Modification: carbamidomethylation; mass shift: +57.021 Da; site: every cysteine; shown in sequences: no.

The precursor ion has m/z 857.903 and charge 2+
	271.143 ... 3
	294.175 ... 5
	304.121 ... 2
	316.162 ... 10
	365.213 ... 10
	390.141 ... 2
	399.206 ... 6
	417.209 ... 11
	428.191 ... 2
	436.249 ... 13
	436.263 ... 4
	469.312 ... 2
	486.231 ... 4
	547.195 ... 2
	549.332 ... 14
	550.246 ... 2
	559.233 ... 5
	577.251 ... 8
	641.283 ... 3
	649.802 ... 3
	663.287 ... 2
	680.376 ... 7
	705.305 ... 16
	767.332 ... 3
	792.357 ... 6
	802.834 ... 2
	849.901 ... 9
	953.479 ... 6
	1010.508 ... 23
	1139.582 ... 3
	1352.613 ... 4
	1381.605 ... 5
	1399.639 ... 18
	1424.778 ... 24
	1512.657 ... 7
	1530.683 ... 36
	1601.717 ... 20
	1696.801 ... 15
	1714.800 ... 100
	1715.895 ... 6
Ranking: {"IAMTCQGSWMLAAFK": "firm, 99%"}
Modified residues: only the fixed ones | Explained intensity: 79% | Bond coverage: 12 of 14 | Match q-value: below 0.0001 | Measured neutral mass: 1713.791 Da
Ion assignments:
294.175 → y2
316.162 → b3
365.213 → y3
390.141 → internal TCQ
399.206 → b4-H2O
417.209 → b4
436.249 → y4
549.332 → y5
559.233 → b5-H2O
577.251 → b5
641.283 → y11-NH3²⁺
649.802 → y11²⁺
680.376 → y6
705.305 → b6
792.357 → y14-H2O²⁺
953.479 → y8
1010.508 → y9
1381.605 → y12-H2O
1399.639 → y12
1512.657 → y13-H2O
1530.683 → y13
1601.717 → y14
1714.800 → prec

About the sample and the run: The proteins underwent trypsin digestion.